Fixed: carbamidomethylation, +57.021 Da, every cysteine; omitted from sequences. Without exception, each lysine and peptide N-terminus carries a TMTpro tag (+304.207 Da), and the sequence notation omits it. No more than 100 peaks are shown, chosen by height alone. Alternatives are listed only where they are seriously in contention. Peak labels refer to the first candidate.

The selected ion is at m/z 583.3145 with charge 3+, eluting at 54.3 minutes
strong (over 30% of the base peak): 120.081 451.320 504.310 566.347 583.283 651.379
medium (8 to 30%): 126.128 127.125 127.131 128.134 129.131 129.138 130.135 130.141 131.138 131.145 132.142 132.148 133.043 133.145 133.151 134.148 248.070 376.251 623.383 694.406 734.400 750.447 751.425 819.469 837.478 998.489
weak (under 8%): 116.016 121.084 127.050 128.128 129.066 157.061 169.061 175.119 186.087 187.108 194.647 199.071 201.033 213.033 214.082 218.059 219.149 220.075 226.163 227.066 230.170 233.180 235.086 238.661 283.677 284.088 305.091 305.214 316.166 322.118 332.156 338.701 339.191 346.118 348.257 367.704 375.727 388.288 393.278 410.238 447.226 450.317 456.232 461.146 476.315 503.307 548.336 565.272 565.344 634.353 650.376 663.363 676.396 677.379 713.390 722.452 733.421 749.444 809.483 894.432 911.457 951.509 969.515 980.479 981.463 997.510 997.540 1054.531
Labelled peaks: 451.320 y1, 226.163 y1²⁺, 566.347 y2, 283.677 y2²⁺, 694.406 y3, 751.425 y4, 911.457 y5, 456.232 y5²⁺, 998.489 y6, 376.251 b1, 504.310 b2, 651.379 b3, 750.447 b4, 837.478 b5, 997.510 b6, 1054.531 b7, 548.336 y2-H2O, 676.396 y3-H2O, 677.379 y3-NH3, 338.701 y3-H2O²⁺, 339.191 y3-NH3²⁺, 734.400 y4-NH3, 367.704 y4-NH3²⁺, 894.432 y5-NH3, 447.226 y5-H2O²⁺, 981.463 y6-NH3, 634.353 b3-NH3, 733.421 b4-NH3, 819.469 b5-H2O, 980.479 b6-NH3, 348.257 a1, 476.315 a2, 623.383 a3, 722.452 a4, 809.483 a5, 969.515 a6, 186.087 int. GQ, 187.108 int. VS, 218.059 int. CG, 220.075 int. SC-CO, 248.070 int. SC, 305.091 int. SCG, 346.118 int. CGQ, 461.146 int. CGQD, 120.081 immonium F, 133.043 immonium C(cam), 305.214 intact tag, 126.128 tag reporter, 127.125 tag reporter, 127.131 tag reporter, 128.128 tag reporter, 128.134 tag reporter, 129.131 tag reporter, 129.138 tag reporter, 130.135 tag reporter, 130.141 tag reporter, 131.138 tag reporter, 131.145 tag reporter, 132.142 tag reporter, 132.148 tag reporter, 133.145 tag reporter, 133.151 tag reporter, 134.148 tag reporter, 121.084 immonium F iso1
Assignment: AQFVSCGQDK
Reliability: 0.99
Modifications: only the fixed ones | Molecular formula: C63[13C]14H124N16[15N]4O23S | Calculated monoisotopic mass: 1746.9220 Da | Explained intensity: 87% | Bond coverage: 9 of 9 | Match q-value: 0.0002 | Taxon: Rattus norvegicus | Precursor neutral mass: 1746.922 Da | Stretches of unproven order: none

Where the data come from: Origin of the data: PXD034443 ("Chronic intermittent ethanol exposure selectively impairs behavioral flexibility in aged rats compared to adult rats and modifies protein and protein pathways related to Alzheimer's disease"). The sample was sourced from Rattus norvegicus. Recorded for this sample: material: hippocampus; time: young adult (8 weeks old at start); tmt mix: ethanol gavage and water gavage rats; fraction: 5. The proteins underwent trypsin digestion. For these measurements the instrument was Q Exactive HF.